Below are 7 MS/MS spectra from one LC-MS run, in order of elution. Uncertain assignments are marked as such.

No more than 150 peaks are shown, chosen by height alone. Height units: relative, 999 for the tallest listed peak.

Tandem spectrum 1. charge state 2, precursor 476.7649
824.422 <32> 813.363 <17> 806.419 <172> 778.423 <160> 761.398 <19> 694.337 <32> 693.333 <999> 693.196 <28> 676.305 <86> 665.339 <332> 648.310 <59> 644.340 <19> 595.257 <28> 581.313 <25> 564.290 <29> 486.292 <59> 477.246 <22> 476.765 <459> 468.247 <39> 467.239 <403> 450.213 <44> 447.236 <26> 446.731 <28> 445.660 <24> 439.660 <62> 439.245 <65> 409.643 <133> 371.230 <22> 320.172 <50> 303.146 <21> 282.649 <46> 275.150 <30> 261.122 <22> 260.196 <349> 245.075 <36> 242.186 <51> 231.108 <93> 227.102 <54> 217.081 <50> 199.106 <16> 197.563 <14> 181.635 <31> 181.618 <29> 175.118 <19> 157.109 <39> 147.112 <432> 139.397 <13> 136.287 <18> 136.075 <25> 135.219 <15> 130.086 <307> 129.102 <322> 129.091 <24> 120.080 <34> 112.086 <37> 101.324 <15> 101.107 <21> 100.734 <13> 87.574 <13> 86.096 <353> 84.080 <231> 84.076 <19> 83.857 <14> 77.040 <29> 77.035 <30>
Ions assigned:
84.080  Imm-K-NH3
86.096  Imm-L/I
101.107  Imm-K
112.086  Imm-R-NH3
120.080  Imm-F
129.102  y1-H2O
130.086  y1-NH3
136.075  Imm-Y
147.112  y1
199.106  PE-CO internal
227.102  PE internal
242.186  y2-H2O
260.196  y2
282.649  b4^2
303.146  b2-NH3
320.172  b2
371.230  y3-H2O
439.245  a3
450.213  b3-NH3
467.239  b3
476.765  prec^2
486.292  y4
564.290  b4
665.339  a5
676.305  b5-NH3
693.333  b5
694.337  b5 iso1
778.423  a6
806.419  b6
First choice: RYFPELK
Posterior probability: 0.80

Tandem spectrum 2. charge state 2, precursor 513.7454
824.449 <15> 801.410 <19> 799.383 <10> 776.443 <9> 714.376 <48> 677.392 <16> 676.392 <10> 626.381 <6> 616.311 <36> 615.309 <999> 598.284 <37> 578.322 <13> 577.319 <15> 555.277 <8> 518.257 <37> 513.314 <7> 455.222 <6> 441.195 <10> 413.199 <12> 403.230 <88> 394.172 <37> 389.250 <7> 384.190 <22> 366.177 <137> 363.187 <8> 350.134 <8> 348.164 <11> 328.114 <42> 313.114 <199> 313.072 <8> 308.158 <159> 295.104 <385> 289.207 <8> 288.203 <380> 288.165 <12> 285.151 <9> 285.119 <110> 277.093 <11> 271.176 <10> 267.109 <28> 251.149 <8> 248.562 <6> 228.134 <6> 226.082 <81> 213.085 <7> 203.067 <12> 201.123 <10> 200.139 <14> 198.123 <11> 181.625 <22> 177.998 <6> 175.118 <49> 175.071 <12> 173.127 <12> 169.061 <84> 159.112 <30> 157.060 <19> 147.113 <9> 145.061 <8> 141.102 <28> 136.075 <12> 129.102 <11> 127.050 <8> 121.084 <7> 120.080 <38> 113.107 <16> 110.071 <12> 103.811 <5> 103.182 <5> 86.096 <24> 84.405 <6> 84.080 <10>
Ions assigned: -
First choice: unidentified

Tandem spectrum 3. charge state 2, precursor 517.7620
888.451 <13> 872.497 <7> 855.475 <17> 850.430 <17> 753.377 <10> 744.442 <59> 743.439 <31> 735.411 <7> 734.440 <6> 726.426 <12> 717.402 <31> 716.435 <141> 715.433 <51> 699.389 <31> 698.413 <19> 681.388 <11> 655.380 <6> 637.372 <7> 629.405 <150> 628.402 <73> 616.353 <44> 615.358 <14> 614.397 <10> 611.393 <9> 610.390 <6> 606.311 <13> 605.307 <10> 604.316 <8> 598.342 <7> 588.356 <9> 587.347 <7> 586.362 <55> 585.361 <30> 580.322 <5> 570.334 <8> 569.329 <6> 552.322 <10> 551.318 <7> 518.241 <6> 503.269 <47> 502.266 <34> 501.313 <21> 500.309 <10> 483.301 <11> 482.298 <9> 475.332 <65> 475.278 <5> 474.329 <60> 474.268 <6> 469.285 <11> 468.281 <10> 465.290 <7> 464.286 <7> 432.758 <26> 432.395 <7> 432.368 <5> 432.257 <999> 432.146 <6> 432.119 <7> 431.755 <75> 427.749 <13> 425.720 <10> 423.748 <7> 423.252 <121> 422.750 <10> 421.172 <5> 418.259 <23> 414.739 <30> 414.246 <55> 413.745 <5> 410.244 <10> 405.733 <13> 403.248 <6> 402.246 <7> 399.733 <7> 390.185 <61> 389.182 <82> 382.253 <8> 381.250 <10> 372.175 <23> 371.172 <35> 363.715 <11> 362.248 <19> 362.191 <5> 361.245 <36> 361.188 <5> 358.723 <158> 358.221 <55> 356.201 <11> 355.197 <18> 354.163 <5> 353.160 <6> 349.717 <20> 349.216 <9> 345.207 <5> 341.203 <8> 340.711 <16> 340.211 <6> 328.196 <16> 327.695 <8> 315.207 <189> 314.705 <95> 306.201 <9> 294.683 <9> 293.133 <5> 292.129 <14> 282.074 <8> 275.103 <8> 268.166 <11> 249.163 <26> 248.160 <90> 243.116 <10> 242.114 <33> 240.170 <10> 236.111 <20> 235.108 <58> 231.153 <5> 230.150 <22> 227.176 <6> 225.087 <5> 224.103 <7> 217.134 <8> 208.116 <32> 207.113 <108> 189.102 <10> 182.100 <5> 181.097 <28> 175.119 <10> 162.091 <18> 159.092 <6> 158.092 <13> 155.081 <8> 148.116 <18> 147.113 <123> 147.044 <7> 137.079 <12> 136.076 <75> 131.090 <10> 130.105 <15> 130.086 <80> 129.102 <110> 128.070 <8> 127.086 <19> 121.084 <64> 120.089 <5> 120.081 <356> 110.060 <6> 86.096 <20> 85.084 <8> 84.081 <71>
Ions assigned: -
First choice: no confident match

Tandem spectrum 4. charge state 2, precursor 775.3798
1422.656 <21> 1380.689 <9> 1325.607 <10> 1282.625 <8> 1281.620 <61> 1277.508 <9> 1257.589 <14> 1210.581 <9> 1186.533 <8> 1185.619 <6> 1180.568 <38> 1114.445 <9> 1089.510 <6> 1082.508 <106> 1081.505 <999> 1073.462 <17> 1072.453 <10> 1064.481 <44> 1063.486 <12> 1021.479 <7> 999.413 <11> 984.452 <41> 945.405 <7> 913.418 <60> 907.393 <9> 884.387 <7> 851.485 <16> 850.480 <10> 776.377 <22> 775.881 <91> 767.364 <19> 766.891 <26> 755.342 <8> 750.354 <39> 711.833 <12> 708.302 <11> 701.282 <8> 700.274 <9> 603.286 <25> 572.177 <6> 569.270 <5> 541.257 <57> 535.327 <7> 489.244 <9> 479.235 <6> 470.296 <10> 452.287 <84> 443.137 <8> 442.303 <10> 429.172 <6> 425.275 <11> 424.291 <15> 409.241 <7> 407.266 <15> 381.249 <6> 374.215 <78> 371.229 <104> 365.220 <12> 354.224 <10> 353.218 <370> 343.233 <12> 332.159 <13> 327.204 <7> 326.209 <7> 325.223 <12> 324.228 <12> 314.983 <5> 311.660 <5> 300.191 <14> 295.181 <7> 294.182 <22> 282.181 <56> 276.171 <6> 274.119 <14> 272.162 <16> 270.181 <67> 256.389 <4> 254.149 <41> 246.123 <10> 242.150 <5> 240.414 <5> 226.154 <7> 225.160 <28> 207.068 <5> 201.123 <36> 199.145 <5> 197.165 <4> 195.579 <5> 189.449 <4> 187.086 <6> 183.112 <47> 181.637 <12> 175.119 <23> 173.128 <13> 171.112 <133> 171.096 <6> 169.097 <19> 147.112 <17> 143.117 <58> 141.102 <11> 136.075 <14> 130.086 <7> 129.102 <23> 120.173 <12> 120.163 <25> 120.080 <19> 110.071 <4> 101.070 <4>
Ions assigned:
120.080  Imm-F
129.102  y1-H2O
130.086  y1-NH3
147.112  y1
226.154  b2
276.171  y2-H2O
294.182  y2
365.220  y3
535.327  y5
700.274  b6
701.282  b6 iso1
850.480  y8
1072.453  b10
First choice: KPDDDEPFAGLAFK
Posterior probability: 0.40

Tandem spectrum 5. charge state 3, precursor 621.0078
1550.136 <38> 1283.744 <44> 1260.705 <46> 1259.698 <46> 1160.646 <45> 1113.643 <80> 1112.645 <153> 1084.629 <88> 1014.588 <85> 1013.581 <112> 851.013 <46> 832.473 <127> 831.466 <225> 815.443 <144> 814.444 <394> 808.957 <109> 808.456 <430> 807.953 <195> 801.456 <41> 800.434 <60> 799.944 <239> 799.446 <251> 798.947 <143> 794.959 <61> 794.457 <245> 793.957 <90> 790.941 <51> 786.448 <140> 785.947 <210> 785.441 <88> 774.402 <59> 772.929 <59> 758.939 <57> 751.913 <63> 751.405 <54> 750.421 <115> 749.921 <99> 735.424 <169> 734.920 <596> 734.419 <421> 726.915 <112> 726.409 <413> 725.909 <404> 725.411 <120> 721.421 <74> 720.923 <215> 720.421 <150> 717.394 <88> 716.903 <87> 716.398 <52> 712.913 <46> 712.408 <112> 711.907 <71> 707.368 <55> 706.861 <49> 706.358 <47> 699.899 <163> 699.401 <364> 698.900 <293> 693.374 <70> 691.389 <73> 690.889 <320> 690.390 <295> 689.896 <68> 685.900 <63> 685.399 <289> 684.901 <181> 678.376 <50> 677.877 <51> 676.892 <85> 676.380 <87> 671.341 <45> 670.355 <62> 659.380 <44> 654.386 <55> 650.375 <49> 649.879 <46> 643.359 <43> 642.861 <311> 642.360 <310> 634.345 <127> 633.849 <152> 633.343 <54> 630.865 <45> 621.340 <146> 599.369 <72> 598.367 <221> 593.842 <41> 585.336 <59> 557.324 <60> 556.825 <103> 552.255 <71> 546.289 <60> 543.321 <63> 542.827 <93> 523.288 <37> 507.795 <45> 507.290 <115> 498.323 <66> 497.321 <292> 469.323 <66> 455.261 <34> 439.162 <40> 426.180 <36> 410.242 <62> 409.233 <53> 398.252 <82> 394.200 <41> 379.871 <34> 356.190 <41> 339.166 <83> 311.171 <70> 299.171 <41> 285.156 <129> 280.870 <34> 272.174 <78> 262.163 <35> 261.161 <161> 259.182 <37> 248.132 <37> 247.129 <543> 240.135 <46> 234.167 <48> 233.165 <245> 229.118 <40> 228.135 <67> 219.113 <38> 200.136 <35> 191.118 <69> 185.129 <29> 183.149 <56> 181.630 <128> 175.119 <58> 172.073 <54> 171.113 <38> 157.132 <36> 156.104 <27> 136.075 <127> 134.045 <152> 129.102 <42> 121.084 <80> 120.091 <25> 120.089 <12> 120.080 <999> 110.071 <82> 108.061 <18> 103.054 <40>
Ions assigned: -
First choice: unassigned

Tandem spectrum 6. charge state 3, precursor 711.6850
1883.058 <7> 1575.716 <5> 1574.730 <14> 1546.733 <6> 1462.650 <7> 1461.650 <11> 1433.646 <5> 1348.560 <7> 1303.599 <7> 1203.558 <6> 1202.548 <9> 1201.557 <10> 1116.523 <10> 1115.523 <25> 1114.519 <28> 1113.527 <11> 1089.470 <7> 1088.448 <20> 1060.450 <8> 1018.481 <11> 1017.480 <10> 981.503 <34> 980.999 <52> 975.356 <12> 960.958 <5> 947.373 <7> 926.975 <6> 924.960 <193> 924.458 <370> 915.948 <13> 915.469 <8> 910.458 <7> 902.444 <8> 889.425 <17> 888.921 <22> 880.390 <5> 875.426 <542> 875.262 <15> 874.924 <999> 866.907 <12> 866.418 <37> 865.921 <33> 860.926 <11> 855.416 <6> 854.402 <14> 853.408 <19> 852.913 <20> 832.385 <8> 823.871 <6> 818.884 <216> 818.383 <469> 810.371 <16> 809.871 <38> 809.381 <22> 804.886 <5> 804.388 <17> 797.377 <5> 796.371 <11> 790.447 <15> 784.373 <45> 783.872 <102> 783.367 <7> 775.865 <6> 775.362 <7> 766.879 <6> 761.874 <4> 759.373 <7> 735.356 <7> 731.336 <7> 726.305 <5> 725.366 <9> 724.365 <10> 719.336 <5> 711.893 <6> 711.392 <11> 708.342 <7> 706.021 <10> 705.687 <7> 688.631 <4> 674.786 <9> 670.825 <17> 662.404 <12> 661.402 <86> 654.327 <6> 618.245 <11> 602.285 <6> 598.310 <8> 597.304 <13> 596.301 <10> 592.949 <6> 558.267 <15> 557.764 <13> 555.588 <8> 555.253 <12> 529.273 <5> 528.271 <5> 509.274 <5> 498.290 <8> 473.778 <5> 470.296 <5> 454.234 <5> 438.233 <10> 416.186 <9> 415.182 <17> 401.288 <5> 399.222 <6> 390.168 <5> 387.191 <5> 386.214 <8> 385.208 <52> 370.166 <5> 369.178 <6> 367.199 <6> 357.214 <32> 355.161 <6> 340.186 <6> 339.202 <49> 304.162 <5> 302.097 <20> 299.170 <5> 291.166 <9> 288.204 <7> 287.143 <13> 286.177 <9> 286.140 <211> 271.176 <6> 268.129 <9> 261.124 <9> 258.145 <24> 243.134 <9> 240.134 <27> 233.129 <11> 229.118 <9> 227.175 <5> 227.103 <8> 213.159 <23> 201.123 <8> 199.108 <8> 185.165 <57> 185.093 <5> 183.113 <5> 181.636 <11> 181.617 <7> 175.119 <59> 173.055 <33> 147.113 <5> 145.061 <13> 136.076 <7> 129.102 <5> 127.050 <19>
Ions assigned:
175.119  y1
201.123  a2
229.118  b2
243.134  EI internal
258.145  a3
268.129  b3-H2O
286.140  b3
287.143  b3 iso1
304.162  y2
357.214  a4
367.199  b4-H2O
385.208  b4
386.214  b4 iso1
705.687  prec-H2O^3
706.021  prec-H2O^3 iso1
865.921  b16^2
866.418  b16^2 iso1
874.924  y15^2
875.426  y15^2 iso1
915.469  y16-H2O^2
915.948  y16-NH3^2
924.458  y16^2
924.960  y16^2 iso1
1017.480  y18^2
First choice: VEGVMTKQGVNEEIDTVER
Posterior probability: 0.40

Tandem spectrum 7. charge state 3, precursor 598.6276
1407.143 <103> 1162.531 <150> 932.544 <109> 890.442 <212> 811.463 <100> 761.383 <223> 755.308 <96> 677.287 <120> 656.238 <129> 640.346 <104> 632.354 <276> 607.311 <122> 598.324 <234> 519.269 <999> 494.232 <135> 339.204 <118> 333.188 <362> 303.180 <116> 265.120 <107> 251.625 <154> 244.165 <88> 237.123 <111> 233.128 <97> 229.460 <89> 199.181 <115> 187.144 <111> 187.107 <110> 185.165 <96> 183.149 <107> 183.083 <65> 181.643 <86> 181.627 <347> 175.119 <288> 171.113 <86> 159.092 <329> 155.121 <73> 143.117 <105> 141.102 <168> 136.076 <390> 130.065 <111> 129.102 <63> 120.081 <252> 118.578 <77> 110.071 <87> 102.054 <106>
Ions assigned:
102.054  Imm-E
136.076  Imm-Y
143.117  a2
159.092  Imm-W
171.113  b2
175.119  y1
187.107  VS internal
251.625  y4-NH3^2
333.188  y3
339.204  b4-H2O
519.269  y4
632.354  y5
890.442  y7
1162.531  b11
First choice: LGVSPYASEEEIWASR
Posterior probability: 0.90

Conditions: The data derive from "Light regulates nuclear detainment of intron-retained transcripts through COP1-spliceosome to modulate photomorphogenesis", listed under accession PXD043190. Species of origin: Arabidopsis thaliana. Sample details: genotype: DCS3 overexpression (HA tag); treatment: immunoprecipitation bait DCS3 (HA tag). Peptides were produced with trypsin as the protease. Instrument: Orbitrap Fusion (fragmentation by HCD).